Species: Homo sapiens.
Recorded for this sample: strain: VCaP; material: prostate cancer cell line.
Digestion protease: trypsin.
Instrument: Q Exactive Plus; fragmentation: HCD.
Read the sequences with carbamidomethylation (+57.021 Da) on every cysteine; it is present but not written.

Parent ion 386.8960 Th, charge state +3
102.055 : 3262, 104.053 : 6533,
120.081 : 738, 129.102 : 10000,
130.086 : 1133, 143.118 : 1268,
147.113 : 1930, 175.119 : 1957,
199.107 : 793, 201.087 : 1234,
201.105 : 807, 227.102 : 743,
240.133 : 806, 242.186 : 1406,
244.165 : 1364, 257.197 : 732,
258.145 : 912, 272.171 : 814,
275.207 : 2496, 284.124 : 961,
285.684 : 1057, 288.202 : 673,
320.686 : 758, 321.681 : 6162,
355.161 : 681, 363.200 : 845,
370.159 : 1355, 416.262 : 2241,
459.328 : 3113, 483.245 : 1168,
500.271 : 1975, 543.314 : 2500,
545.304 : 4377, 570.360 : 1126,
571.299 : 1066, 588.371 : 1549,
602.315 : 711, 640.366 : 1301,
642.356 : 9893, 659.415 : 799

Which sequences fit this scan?
KEELAEALKK
Certainty: almost certain

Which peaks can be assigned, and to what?
imm. E at 102.055, y1-H2O at 129.102, y1-NH3 at 130.086, y1 at 147.113, b2-H2O at 240.133, y2-H2O at 257.197, b2 at 258.145, y2 at 275.207, y5-H2O++ at 285.684, b3-NH3 at 370.159, y4 at 459.328, b4-NH3 at 483.245, b4 at 500.271, y5-H2O at 570.360, y5 at 588.371

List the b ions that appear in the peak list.
b2 and b4.

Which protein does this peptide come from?
DNA replication licensing factor MCM4 (MCM4, P33991), residues 798 to 807.